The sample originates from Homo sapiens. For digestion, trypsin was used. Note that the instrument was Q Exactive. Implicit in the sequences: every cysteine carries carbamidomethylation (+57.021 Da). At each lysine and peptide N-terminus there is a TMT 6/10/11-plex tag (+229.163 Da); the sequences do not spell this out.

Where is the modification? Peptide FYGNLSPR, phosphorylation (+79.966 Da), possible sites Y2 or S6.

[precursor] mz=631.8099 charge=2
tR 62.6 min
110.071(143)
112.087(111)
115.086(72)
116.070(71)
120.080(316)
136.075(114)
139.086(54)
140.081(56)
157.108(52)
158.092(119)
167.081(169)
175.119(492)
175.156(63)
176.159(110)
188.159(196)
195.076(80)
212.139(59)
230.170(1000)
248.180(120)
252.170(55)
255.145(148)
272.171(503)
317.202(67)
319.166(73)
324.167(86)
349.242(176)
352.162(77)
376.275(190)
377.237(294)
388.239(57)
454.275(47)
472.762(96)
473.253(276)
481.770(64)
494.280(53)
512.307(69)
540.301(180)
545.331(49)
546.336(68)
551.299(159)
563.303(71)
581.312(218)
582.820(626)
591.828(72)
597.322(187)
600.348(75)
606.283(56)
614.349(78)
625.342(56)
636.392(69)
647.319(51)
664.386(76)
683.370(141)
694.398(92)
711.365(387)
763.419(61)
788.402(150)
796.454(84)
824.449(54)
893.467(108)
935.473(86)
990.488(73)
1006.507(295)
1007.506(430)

Supporting ion data: b2 at 540.301, b3 at 597.322 and b4 at 711.365. Fit: S6, not Y2. Answer: S6 (FYGNLS[+79.9663]PR).

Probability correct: 99%
Annotation: 112.087 (imm. R-NH3), 120.080 (imm. F), 136.075 (imm. Y), 157.108 (y1-H2O), 158.092 (y1-NH3), 175.119 (y1), 230.170 (intact tag), 255.145 (y2-NH3), 272.171 (y2), 349.242 (a1), 377.237 (b1), 454.275 (y4-H3PO4), 512.307 (a2), 540.301 (b2), 582.820 (prec-H3PO4++), 597.322 (b3), 625.342 (y6-H3PO4), 683.370 (a4), 711.365 (b4), 788.402 (y7-H3PO4), 796.454 (a5), 824.449 (b5), 893.467 (b6-H3PO4)